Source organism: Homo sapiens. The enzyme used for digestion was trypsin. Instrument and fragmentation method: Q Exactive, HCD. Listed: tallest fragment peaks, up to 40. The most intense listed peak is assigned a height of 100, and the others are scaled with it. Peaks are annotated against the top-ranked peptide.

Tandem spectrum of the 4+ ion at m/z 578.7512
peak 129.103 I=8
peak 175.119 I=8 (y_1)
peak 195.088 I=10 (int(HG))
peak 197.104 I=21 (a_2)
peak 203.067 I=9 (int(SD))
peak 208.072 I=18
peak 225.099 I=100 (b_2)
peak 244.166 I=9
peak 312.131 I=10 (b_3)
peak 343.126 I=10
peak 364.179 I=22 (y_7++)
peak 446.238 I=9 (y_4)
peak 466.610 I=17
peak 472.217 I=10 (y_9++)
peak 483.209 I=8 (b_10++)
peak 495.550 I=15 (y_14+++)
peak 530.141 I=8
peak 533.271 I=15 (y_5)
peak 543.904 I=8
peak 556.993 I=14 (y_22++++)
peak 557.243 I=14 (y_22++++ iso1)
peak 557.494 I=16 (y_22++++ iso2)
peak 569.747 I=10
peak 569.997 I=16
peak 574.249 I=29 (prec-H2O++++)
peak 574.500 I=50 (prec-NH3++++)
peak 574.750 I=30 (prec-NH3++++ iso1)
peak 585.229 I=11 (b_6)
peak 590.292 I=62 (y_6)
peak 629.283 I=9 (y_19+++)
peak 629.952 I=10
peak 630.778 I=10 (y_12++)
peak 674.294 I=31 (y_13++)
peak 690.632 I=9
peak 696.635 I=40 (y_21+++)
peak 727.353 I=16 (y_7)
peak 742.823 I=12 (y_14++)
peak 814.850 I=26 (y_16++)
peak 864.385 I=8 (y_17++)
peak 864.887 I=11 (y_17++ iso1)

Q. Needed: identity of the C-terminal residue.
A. Arginine, R.

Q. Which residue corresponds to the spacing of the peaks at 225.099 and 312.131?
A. Delta = 87.032; match: serine (S) (residue mass 87.032).

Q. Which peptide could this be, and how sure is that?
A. SHSDASVGSHSSTESEHGSSSPR
Chance of being right: 0.99